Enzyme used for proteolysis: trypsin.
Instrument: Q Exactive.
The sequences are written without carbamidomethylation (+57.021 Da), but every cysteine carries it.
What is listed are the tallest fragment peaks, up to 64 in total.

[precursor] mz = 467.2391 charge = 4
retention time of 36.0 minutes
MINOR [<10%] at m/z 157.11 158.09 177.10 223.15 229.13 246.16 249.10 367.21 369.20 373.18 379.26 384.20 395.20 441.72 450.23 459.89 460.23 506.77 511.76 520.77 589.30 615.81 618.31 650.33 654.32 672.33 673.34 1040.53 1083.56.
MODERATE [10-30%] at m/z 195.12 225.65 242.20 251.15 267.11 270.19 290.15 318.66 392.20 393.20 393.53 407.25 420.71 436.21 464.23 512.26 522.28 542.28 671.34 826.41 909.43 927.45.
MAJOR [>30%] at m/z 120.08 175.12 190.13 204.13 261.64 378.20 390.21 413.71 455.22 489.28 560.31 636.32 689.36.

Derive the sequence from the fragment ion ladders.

The precursor appears at m/z 467.2391 with charge 4+; its neutral mass is 1864.927 Da.

y series, C-terminal end first, starting from the mass of water plus a proton (19.018):
y1 175.12: +156.10 = R
y2 246.16: +71.04 = A
y4 390.21: +144.05 = a gap that could be G + S
y5 489.28: +99.07 = V
y6 560.31: +71.03 = A
y7 689.36: +129.05 = E
y8 826.41: +137.05 = H
y(n) 1083.56: +257.15 = a gap that could be E + K, or R + T
Delta (MH+ - last y): 782.37 = unidentified residues

Series: b; read from: N-terminus; start: a proton (1.007):
b2 270.19: +269.18 = a gap that could be L/I + R
b3 407.25: +137.06 = H
b4 522.28: +115.03 = D
b(n) 636.32: +114.04 = tentatively N, or G + G
b(n) 927.45: +291.13 = a gap that could be Q + Y
b(n) 1040.53: +113.08 = L/I

b 636.32 plus y 1083.56 differs from the neutral mass plus two protons by 147.06 = F
b 927.45 plus y 1083.56 differs from the neutral mass plus two protons by 144.07 = a gap that could be G + S

From these steps alone: [gap 269.18]HD[gap 114.04]F[gap 144.07]LHEAV[gap 144.05]AR. L is written for L/I.

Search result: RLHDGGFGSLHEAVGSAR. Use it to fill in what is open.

- RL: calculated 269.185, observed 269.18
- GG: calculated 114.043, observed 114.04
- GS: calculated 144.053, observed 144.07
- GS: calculated 144.053, observed 144.05
Its calculated mass is 1864.929 Da, and the precursor gives 1864.927.

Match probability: 99%
Explained peaks: 120.08 = imm. F, 157.11 = y1-H2O+, 158.09 = y1-NH3+, 175.12 = y1+, 195.12 = b3-H2O++, 204.13 = b3++, 223.15 = LH-CO internal, 229.13 = y2-NH3+, 242.20 = a2+, 246.16 = y2+, 249.10 = HE-H2O internal, 251.15 = LH internal, 261.64 = b4++, 267.11 = HE internal, 270.19 = b2+, 290.15 = b5++, 318.66 = b6++, 373.18 = y4-NH3+, 379.26 = a3+, 390.21 = y4+, 392.20 = b7++, 393.20 = b11+++, 393.53 = b11+++ iso1, 395.20 = GSLH internal, 407.25 = b3+, 413.71 = y8++, 420.71 = b8++, 436.21 = b12+++, 455.22 = b9-H2O++, 459.89 = b13+++, 460.23 = b13+++ iso1, 464.23 = b9++, 489.28 = y5+, 511.76 = b10-H2O++, 512.26 = b10-H2O++ iso1, 520.77 = b10++, 522.28 = b4+, 542.28 = y11++, 560.31 = y6+, 589.30 = b11++, 615.81 = y12++, 618.31 = b6-H2O+, 636.32 = b6+, 671.34 = y7-H2O+, 672.33 = y7-NH3+, 689.36 = y7+, 826.41 = y8+, 909.43 = b9-H2O+, 927.45 = b9+, 1040.53 = b10+, 1083.56 = y11+